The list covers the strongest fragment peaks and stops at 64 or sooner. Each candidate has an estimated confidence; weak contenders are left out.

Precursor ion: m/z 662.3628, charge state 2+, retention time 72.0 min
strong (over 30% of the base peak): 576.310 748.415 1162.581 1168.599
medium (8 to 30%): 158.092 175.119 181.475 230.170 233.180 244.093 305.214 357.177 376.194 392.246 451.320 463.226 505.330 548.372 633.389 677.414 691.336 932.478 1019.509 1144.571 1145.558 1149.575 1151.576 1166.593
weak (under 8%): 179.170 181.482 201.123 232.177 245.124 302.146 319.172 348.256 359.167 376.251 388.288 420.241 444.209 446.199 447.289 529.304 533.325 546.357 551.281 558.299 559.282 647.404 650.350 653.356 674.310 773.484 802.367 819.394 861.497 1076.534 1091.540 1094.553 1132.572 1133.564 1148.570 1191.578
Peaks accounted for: 158.092 y1-NH3 | 175.119 y1 | 201.123 int. LS | 244.093 int. QD | 245.124 y2-NH3 | 302.146 y3-NH3 | 305.214 intact tag | 319.172 y3 | 357.177 int. IQD | 359.167 y4-NH3 | 376.194 y4 | 392.246 b1 | 444.209 int. QDLS | 446.199 y5-NH3 | 463.226 y5 | 505.330 b2 | 558.299 y6-H2O | 559.282 y6-NH3 | 576.310 y6 | 633.389 b3 | 653.356 prec-H2O(2+) | 674.310 y7-NH3 | 691.336 y7 | 748.415 b4 | 802.367 y8-NH3 | 819.394 y8 | 861.497 b5 | 932.478 y9 | 1132.572 b9-NH3
Best match: (tmtpro)-SIQDLSGGSR
Posterior probability: 0.99
PTMs: a TMTpro tag on the N-terminus | Molecular formula: C48[13C]7H95N15[15N]2O20 | Mass error: -0.3 ppm | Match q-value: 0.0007 | Specificity: one end was not made by the enzyme

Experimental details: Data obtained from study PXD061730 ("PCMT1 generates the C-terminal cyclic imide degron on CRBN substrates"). Species listed for the study: Homo sapiens and Mus musculus. Sample conditions: run type: fraction series; material: hippocampus; tmt channels: wild type and Crbn knockout mice (4 each); fraction: 4. The digesting enzyme was trypsin. Fragment spectra were generated by HCD and measured on Orbitrap Eclipse.